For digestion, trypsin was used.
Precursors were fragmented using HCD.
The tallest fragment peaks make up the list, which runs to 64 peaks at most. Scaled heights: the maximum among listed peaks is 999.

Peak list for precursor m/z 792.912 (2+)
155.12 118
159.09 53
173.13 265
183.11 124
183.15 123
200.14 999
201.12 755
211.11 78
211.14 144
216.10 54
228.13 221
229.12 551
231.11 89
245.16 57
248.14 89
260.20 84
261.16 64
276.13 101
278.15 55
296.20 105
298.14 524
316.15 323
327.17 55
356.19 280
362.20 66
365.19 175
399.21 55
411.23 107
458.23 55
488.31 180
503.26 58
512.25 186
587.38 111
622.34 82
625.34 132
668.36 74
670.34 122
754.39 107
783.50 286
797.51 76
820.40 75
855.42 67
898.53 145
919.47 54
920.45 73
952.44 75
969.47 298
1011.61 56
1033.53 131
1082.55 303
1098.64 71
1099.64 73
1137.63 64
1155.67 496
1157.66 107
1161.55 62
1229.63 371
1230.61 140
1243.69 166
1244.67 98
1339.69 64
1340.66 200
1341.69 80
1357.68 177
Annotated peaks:
278.15 → y2 +MK
365.19 → y3 +S
512.25 → y4 +F
625.34 → y5 +L
969.47 → y8 +NTE
1082.55 → y9 +L
1229.63 → y10 +F
1357.68 → y11 +Q
228.13 → b2 +NI
356.19 → b3 +Q
503.26 → b4 +F
952.44 → y8-NH3
1340.66 → y11-NH3
670.34 → y11-H2O++
211.11 → b2-NH3
200.14 → a2
458.23 → int LNTE
Proposed peptide: NIQFLNTELFSMK
ID confidence: 99%
Other candidates: n/a
Monoisotopic mass: 1583.8018 Da; Neutral mass: 1583.809 Da